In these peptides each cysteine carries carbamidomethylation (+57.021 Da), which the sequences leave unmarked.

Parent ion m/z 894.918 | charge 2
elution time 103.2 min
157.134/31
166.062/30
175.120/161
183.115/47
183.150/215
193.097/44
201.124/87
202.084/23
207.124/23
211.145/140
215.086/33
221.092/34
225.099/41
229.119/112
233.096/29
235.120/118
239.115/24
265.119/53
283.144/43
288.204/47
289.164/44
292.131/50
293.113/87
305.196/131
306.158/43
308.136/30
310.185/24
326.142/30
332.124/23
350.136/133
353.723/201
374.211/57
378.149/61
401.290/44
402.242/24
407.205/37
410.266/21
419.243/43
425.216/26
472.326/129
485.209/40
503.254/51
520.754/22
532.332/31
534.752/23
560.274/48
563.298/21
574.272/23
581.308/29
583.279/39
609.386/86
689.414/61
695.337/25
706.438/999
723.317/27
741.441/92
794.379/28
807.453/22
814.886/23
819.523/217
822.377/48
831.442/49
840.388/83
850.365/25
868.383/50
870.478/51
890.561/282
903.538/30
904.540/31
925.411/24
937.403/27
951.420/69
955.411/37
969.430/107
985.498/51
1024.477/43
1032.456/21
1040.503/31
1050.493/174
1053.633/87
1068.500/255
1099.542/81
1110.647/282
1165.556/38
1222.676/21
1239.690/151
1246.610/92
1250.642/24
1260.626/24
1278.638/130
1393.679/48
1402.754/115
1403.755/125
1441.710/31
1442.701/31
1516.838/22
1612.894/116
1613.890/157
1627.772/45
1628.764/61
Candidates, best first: {"MTYFFNDEPIEIGGR": 0.90}
Formula: C81H117N19O25S
Theoretical neutral mass: 1787.8189 Da
Bonds covered: 8 of 14
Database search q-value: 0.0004
Neutral mass: 1787.821 Da
Residues whose order the peaks leave open: M1-T2, E8-I12
Assigned peaks: 175.120 (y1); 215.086 (b2-H2O); 233.096 (b2); 289.164 (y3); 378.149 (b3-H2O); 870.478 (y8); 985.498 (y9); 1099.542 (y10); 1246.610 (y11); 1393.679 (y12)

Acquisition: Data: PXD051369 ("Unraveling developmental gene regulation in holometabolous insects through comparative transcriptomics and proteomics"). Species: Bombyx mori. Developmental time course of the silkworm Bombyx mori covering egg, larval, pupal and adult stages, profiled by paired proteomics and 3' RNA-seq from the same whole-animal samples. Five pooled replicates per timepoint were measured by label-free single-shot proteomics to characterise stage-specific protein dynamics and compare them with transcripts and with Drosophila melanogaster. Sample conditions: material: whole animal; time: pupa, day 3 post-pupation; stage: pupa. Peptides were produced with trypsin as the protease. Mass spectrometer: Orbitrap Exploris 480. Fragmentation method: HCD.